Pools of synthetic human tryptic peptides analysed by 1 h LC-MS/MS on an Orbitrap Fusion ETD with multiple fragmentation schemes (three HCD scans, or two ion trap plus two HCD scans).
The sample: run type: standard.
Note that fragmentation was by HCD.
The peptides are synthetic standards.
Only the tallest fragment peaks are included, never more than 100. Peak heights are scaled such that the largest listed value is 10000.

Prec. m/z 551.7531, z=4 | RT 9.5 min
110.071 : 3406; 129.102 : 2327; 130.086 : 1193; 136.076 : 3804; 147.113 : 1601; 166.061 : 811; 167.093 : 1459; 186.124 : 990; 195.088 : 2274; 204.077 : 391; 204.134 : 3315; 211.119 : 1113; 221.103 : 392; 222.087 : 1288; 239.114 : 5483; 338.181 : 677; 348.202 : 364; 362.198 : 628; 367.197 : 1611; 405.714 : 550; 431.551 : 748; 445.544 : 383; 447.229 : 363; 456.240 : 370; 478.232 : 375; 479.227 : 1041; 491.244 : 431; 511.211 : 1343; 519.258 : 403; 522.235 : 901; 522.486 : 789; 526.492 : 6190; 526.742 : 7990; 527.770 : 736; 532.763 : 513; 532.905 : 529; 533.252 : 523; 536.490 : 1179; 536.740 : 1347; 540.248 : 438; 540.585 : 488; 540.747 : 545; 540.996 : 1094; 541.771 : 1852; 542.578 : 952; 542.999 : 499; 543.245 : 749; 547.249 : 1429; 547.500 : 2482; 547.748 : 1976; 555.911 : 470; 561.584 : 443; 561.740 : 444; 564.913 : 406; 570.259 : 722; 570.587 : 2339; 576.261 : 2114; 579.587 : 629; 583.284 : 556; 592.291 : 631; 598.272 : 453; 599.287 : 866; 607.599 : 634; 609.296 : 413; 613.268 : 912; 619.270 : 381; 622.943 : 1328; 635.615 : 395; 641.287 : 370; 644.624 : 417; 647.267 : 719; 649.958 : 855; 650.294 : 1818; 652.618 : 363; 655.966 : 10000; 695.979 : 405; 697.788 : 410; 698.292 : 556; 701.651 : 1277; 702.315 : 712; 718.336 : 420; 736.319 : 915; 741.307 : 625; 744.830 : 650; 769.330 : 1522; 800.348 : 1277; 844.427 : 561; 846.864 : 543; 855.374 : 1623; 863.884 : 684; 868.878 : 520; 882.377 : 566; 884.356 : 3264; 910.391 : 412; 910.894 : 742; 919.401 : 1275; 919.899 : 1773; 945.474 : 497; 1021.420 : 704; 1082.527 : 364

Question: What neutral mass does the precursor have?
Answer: By the relation M = (m/z − 1.00728) × 4, M is 2202.983 Da.

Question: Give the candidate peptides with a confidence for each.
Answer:
* THVRTQSTGNTHDC(+57.02)NQYGK (99%)

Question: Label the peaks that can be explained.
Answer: 147.113 y1+; 204.134 y2+; 367.197 y3+; 609.296 y5+; 769.330 y6+; 884.356 y7+; 1021.420 y8+; 511.211 y8++; 561.740 y9++; 647.267 y11++; 697.788 y12++; 741.307 y13++; 622.943 y16+++; 655.966 y17+++; 701.651 y18+++; 526.492 y18++++; 239.114 b2+; 338.181 b3+; 362.198 b6++; 405.714 b7++; 456.240 b8++; 1082.527 b10+; 541.771 b10++; 592.291 b11++; 718.336 b13++; 479.227 b13+++; 855.374 b15++; 570.587 b15+++; 919.401 b16++; 613.268 b16+++; 129.102 y1-H2O+; 130.086 y1-NH3+; 186.124 y2-H2O+; 478.232 y4-NH3+; 221.103 b2-H2O+; 447.229 b8-H2O++; 532.763 b10-H2O++; 533.252 b10-NH3++; 583.284 b11-H2O++; 846.864 b15-NH3++; 910.391 b16-H2O++; 910.894 b16-NH3++; 211.119 a2+; 547.249 precursor-H2O++++; 547.500 precursor-NH3++++; 110.071 Imm-H; 136.076 Imm-Y; 526.742 y18++++ isotope; 547.748 precursor-NH3++++ isotope; 698.292 y12++ isotope; 919.899 b16++ isotope